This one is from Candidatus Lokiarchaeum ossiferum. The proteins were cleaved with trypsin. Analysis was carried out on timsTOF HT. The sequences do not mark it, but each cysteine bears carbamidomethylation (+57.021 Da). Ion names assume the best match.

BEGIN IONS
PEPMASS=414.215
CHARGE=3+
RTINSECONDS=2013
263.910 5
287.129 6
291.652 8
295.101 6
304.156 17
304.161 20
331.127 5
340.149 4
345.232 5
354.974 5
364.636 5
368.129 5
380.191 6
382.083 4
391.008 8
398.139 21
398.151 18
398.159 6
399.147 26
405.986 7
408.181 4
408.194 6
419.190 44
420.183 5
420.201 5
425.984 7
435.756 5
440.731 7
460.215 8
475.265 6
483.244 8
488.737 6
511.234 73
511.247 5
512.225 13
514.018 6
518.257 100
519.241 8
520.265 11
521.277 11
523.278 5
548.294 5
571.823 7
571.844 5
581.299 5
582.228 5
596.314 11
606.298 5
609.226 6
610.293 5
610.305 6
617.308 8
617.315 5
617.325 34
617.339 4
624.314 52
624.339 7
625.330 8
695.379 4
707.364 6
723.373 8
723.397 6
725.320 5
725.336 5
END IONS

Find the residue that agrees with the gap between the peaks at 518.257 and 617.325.
With a residue mass of 99.068, valine (V) matches the gap of 99.068.

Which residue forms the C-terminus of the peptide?
It is arginine (R).

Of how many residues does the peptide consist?
A total of 10 residues.

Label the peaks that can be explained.
y2 = 304.161; int HEI = 380.191; b3 = 398.151; y3 = 419.190; b4 = 511.234; y4 = 518.257; b5-H2O = 606.298; y5 = 617.325; b5 = 624.314; b6 = 723.397

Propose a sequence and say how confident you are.
MHEILVVDER - very strong, 99%

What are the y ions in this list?
y2, y3, y4 and y5.